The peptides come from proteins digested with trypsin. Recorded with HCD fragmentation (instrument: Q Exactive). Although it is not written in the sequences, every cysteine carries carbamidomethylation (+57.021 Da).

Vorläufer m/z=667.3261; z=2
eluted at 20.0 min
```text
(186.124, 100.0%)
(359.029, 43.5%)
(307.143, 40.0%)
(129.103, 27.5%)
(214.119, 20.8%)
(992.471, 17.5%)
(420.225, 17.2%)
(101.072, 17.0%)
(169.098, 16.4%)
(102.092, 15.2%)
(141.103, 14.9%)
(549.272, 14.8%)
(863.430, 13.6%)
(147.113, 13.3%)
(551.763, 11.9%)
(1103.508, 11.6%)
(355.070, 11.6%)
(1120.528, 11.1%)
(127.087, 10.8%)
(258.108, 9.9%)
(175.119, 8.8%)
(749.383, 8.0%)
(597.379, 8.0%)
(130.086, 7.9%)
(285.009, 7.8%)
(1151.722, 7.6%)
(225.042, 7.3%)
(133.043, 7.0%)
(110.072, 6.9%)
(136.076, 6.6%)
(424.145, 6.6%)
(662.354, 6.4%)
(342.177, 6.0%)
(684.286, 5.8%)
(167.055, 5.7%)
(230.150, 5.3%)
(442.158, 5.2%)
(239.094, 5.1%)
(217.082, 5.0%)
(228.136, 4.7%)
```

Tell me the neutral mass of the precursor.
The calculation (m/z − 1.00728) × 2 returns 1332.638 Da.

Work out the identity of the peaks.
147.113 [y1 +K], 307.143 [y2 +C], 420.225 [y3 +I], 549.272 [y4 +E], 662.354 [y5 +L], 749.383 [y6 +S], 863.430 [y7 +N], 992.471 [y8 +E], 1120.528 [y9 +Q], 214.119 [b2 +NV], 342.177 [b3 +Q], 129.103 [y1-H2O], 130.086 [y1-NH3], 1103.508 [y9-NH3], 551.763 [y9-H2O 2+], 186.124 [a2], 228.136 [int VQ], 258.108 [int QE], 101.072 [imm(Q)], 133.043 [imm(C(cam))]

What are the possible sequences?
NVQENSLEICK
Estimated confidence: 0.99

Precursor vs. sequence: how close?
The theoretical value, m/z 667.3245, yields a relative error of +2.5 ppm.

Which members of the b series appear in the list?
b2 and b3.